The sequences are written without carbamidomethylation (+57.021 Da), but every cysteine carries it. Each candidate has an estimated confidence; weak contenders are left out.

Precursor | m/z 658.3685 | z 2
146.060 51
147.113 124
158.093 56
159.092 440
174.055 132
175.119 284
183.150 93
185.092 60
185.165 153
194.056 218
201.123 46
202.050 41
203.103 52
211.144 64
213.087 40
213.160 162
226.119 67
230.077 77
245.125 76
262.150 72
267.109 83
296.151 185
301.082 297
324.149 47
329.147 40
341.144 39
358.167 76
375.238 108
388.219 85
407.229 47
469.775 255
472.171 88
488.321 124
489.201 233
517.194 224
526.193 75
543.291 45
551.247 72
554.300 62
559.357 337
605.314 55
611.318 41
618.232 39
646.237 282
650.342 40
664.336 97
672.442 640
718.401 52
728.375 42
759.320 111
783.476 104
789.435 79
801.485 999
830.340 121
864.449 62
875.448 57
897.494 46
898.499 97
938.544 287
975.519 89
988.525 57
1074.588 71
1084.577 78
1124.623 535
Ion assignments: 147.113 -> y1, 605.314 -> y5, 718.401 -> y6, 789.435 -> y7, 975.519 -> y8, 213.160 -> b2, 543.291 -> y9-H2O++, 185.165 -> a2, 159.092 -> immonium W
Matches:
#1 VLQWAIDLTEK | fairly confident
Monoisotopic mass: 1314.7184 Da | Precursor error: +3.1 ppm | Share of listed intensity explained: 13% | From protein: N-alpha-acetyltransferase 40 (A0A8R2AQE7) | Taxon: Bombyx mori | Precursor neutral mass: 1314.722 Da

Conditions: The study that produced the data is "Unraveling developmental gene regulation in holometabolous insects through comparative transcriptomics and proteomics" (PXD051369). Origin (species): Bombyx mori. Proteins were subjected to digestion with trypsin. Instrument = Orbitrap Exploris 480; fragmentation = HCD.